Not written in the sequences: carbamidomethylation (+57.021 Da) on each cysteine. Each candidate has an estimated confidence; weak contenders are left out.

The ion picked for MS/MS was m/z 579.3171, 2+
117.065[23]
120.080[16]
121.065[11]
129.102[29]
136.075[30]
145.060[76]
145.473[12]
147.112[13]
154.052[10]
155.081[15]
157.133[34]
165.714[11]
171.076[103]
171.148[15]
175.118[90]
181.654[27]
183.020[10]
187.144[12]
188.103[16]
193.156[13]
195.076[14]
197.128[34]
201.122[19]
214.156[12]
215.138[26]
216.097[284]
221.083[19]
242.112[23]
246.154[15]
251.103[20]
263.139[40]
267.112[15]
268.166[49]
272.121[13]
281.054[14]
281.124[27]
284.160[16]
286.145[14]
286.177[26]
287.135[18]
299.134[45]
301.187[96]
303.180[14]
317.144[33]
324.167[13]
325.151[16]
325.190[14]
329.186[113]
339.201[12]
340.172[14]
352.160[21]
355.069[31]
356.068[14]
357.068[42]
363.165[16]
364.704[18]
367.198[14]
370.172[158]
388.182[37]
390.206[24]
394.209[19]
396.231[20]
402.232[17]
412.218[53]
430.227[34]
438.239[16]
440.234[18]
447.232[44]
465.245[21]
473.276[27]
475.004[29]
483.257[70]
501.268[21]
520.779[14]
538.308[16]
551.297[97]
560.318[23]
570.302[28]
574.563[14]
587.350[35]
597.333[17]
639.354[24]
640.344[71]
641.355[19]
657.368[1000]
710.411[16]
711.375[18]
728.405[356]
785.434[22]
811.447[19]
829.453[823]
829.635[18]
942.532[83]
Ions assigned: 117.065: a2 | 145.060: b2 | 175.118: y1 | 187.144: internal IT-CO | 188.103: a3 | 197.128: internal IT-H2O | 215.138: internal IT | 216.097: b3 | 268.166: internal PLG | 286.145: y2-NH3 | 286.177: internal AIT | 301.187: a4 | 303.180: y2 | 329.186: b4 | 339.201: internal APLG | 364.704: y7++ | 390.206: y3 | 402.232: a5 | 412.218: b5-H2O | 430.227: b5 | 447.232: y4 | 483.257: b6-H2O | 501.268: b6 | 560.318: y5 | 570.302: parent-H2O++ | 639.354: y6-H2O | 640.344: y6-NH3 | 657.368: y6 | 711.375: y7-NH3 | 728.405: y7 | 811.447: y8-H2O | 829.453: y8 | 942.532: y9
Proposed peptide: SGAITAPLGSQR - very strong
Modified residues: none
Formula: C48H84N16O17
Error: -0.3 ppm
Matched intensity: 71%
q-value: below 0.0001
Source protein: DNA translocase FtsK (ftsK, P9WNA3)
Residues: 586-597
Species: Mycobacterium tuberculosis
Observed mass: 1156.620 Da
Residues the ladder does not order: S1-G2

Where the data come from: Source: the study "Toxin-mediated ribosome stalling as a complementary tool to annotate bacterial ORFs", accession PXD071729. The specimen is from Mycobacterium tuberculosis H37Rv. Protein cleavage by trypsin. These spectra were measured on Orbitrap Eclipse.